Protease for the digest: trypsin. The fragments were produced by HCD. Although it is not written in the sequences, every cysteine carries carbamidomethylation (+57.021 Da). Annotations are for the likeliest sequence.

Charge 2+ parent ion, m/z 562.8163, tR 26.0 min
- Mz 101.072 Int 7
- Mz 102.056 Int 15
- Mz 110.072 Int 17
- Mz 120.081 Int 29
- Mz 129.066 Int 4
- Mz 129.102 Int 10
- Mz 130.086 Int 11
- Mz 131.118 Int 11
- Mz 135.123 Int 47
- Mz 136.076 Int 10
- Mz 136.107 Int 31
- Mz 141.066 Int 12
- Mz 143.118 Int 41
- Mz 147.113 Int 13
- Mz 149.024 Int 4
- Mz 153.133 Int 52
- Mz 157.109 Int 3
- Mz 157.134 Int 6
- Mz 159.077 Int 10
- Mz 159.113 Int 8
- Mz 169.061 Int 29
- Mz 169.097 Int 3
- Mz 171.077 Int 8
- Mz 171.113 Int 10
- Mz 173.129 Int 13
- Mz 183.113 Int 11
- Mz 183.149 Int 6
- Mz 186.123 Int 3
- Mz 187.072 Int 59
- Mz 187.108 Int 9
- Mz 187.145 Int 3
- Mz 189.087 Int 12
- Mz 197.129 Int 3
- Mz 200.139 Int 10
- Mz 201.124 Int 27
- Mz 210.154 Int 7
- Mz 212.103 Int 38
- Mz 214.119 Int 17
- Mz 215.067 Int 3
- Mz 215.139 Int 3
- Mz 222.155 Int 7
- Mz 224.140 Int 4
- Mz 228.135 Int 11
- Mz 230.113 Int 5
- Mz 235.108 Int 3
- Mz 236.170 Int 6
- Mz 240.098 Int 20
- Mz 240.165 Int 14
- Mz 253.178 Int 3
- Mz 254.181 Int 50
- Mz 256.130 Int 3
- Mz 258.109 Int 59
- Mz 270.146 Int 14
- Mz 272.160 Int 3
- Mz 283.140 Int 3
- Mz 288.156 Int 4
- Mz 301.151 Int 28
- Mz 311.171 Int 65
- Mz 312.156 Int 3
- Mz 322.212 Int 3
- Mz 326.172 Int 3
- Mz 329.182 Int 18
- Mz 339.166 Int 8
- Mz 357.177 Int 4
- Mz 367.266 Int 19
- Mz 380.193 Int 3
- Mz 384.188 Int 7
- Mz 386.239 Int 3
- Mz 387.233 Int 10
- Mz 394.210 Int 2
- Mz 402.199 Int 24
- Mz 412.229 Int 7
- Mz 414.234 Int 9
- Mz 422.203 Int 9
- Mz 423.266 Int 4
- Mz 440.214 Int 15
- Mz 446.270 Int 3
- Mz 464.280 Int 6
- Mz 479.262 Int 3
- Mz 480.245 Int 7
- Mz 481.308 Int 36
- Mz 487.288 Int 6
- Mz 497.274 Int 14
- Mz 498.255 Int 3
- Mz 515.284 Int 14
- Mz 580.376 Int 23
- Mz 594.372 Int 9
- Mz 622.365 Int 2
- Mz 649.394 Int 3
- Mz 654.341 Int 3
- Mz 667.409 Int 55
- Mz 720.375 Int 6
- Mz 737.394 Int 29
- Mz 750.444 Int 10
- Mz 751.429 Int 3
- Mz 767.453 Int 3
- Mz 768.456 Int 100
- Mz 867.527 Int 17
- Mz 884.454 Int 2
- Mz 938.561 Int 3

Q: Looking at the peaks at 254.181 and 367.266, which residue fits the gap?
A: Measured gap 113.085 versus residue mass 113.084: a match to leucine or isoleucine (L/I).

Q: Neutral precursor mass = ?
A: 1123.618 Da. Working: subtract the proton mass 1.00728 from the m/z, then multiply by 2.

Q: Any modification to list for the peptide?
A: Yes, a heavy SILAC label on K11.

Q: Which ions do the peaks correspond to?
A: 153.13 [y1], 254.18 [y2], 367.27 [y3], 481.31 [y4], 580.38 [y5], 667.41 [y6], 768.46 [y7], 867.53 [y8], 938.56 [y9], 187.07 [b2], 258.11 [b3], 357.18 [b4], 135.12 [y1-18], 136.11 [y1-17], 236.17 [y2-18], 464.28 [y4-17], 649.39 [y6-18], 750.44 [y7-18], 751.43 [y7-17], 169.06 [b2-18], 240.10 [b3-18], 339.17 [b4-18], 440.21 [b5-18], 102.06 [a1], 159.08 [a2], 230.11 [a3], 329.18 [a4], 101.07 [internal GA-28], 129.07 [internal GA], 143.12 [internal AV-28], 159.11 [internal SV-28], 169.10 [internal SV-18], 171.08 [internal TS-18], 171.11 [internal AV], 173.13 [internal VT-28], 183.11 [internal VT-18], 186.12 [internal VN-28], 187.11 [internal SV], 187.15 [internal LT-28], 189.09 [internal TS], 197.13 [internal LT-18], 200.14 [internal NL-28], 201.12 [internal VT], 214.12 [internal VN], 215.14 [internal LT], 228.14 [internal NL], 270.15 [internal VTS-18], 272.16 [internal AVT], 283.14 [internal SVN-18], 288.16 [internal VTS], 301.15 [internal SVN], 402.20 [internal TSVN], 414.23 [internal SVNL]

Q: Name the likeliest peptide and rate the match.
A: EGAVTSVNLTK[Label:13C(6)] (prob. 99%)

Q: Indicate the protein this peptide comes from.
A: Aminoacylase-1 (Acy1, Q99JW2), residues 245 to 255.

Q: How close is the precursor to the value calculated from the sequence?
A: The calculated m/z comes out at 562.8163, for an error of 0.0 ppm.